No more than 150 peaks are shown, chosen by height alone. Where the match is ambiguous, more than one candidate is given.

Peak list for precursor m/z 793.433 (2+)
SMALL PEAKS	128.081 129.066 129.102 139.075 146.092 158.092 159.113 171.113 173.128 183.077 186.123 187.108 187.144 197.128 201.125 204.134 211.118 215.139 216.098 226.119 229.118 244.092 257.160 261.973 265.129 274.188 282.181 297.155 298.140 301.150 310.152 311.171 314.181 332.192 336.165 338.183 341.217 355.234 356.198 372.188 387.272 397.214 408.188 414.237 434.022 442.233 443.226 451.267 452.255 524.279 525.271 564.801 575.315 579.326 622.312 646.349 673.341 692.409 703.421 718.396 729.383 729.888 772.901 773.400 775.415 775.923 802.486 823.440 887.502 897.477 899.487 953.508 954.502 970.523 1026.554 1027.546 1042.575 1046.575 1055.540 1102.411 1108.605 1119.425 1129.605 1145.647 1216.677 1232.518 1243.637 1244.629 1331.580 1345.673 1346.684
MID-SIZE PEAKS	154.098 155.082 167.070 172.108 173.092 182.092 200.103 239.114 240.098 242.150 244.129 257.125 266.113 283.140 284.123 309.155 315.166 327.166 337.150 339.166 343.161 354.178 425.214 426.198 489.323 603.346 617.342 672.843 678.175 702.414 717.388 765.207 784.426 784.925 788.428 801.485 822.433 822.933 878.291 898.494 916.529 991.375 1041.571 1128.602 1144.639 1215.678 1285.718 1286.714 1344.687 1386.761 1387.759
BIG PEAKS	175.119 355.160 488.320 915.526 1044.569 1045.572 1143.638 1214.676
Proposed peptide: QATAAVENVVDTIVR - near certain, 99%
Calculated mass: 1584.8471 Da | Bonds covered: 13 of 14 | Protein match: DNA-binding protein HupB (hup, Q9ZHC5) | Organism: Mycolicibacterium smegmatis
Explained peaks:
155.082	int AT-H2O
158.092	y1-NH3
171.113	int AV
172.108	a2
173.092	int AT
175.119	y1
182.092	b2-H2O
183.077	b2-NH3
187.144	int TI-CO
197.128	int TI-H2O
200.103	b2
201.125	int VE-CO
215.139	int TI
216.098	int EN-CO
226.119	int ATA-H2O
229.118	int VE
242.150	int AAV
244.092	int EN
244.129	int ATA
257.160	y2-NH3
274.188	y2
283.140	b3-H2O
284.123	b3-NH3
301.150	b3
315.166	int ATAA
343.161	int VEN
354.178	b4-H2O
355.160	b4-NH3
372.188	b4
387.272	y3
425.214	b5-H2O
426.198	b5-NH3
442.233	int VENV
443.226	b5
488.320	y4
489.323	y4 isotope
524.279	b6-H2O
525.271	b6-NH3
603.346	y5
702.414	y6
703.421	y6 isotope
784.426	prec-H2O^2+
784.925	prec-H2O^2+ isotope
801.485	y7
802.486	y7 isotope
898.494	y8-NH3
915.526	y8
916.529	y8 isotope
1026.554	y9-H2O
1027.546	y9-NH3
1044.569	y9
1045.572	y9 isotope
1046.575	y9 2nd isotope
1143.638	y10
1144.639	y10 isotope
1145.647	y10 2nd isotope
1214.676	y11
1215.678	y11 isotope
1216.677	y11 2nd isotope
1285.718	y12
1286.714	y12 isotope
1386.761	y13
1387.759	y13 isotope

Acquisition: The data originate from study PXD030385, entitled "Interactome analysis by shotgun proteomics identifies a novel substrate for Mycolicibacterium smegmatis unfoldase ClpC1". The sample was sourced from Mycolicibacterium smegmatis MC2 155. Recorded for this sample: strain: MC2155; treatment: anti-FLAG co-immunoprecipitation. enzyme=trypsin. Instrument for these spectra: Q Exactive.